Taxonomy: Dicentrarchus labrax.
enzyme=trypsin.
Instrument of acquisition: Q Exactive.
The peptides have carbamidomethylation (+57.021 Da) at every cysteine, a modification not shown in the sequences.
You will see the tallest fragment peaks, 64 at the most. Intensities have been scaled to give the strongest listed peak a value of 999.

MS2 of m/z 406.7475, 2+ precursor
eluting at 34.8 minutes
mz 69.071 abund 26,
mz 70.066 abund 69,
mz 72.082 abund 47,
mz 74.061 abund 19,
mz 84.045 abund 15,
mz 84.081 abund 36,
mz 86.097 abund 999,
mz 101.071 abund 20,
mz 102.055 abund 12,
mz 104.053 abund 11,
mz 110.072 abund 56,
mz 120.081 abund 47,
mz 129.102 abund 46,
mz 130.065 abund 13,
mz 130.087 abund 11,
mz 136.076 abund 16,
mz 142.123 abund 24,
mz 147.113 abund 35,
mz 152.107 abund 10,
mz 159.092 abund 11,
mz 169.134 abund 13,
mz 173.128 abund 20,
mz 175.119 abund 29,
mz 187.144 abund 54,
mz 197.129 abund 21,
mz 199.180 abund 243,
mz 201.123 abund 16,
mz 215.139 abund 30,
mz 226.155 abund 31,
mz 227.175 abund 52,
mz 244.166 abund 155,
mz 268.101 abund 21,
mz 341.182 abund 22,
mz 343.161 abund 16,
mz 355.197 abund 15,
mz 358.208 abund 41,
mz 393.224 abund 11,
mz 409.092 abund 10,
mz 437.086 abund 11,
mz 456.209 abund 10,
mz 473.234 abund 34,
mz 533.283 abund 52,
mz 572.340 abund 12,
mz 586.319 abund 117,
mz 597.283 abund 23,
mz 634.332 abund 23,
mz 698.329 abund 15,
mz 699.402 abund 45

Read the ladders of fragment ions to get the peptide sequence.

Neutral precursor mass: 811.480 Da, from m/z 406.7475 at charge 2+.

Starting from water plus a proton (19.018), the y series reads from the C-terminus:
y1 147.113: +128.095 = K
y2 244.166: +97.053 = P
y3 358.208: +114.042 = N
y5 586.319: +228.111 = a gap, perhaps D + L/I, or E + V, or M + P
y6 699.402: +113.083 = L/I
Step from the final y ion to the whole peptide (MH+): 113.09 = L/I

These steps get as far as LL<228.111>NPK, leaving the gaps open. Any L could be I.

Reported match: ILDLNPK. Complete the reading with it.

DL accounts for the 228.111 gap (calc. 228.111).
The peptide's calculated mass is 811.480 Da.

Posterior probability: 90%
Peak identities: 70.066 (immonium P) | 84.081 (immonium K-NH3) | 86.097 (immonium L/I) | 129.102 (y1-H2O) | 130.087 (y1-NH3) | 147.113 (y1) | 199.180 (a2) | 226.155 (y2-H2O) | 227.175 (b2) | 244.166 (y2) | 341.182 (y3-NH3) | 343.161 (internal DLN) | 358.208 (y3) | 586.319 (y5) | 699.402 (y6)